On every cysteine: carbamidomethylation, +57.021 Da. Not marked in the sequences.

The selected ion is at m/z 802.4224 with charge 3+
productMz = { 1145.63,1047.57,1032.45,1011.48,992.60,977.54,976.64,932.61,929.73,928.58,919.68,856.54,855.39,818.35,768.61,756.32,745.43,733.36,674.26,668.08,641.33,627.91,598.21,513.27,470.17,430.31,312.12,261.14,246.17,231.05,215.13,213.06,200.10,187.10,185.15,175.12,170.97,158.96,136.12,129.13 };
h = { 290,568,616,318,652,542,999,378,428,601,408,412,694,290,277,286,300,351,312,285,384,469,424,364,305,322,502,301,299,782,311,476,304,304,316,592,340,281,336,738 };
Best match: DVKPTGSAVVGLSM[+15.9949]AGSSALMLAAR
Chance of being right: 99%
Competing matches: -
Elemental formula: C101H177N29O34S2
Calculated mass: 2404.2454 Da
Mass error: -0.0 ppm
Organism: Mycolicibacterium smegmatis
Neutral mass: 2404.245 Da
Annotated peaks: 175.12 [y1], 246.17 [y2], 158.96 [y3 2+], 430.31 [y4], 674.26 [y6], 745.43 [y7], 919.68 [y9], 976.64 [y10], 1047.57 [y11], 641.33 [y13 2+], 1032.45 [y22 2+], 1145.63 [y24 2+], 215.13 [b2], 756.32 [b8], 855.39 [b9], 1011.48 [b11], 187.10 [a2], 598.21 [b6 or y12 2+], 856.54 [b9 isotope], 977.54 [y10 isotope]

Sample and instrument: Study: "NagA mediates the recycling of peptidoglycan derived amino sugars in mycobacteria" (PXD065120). Taxon: Mycolicibacterium smegmatis. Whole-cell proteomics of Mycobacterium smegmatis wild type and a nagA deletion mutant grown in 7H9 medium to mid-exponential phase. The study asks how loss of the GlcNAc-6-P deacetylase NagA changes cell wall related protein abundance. Recorded for this sample: material: whole cells; medium: Middlebrook 7H9; time: mid-exponential phase (OD600 0.8); genotype: nagA deletion mutant. Digestion: trypsin. Measurements were performed with Orbitrap Fusion as the instrument. Fragment tolerance: 0.5 m/z.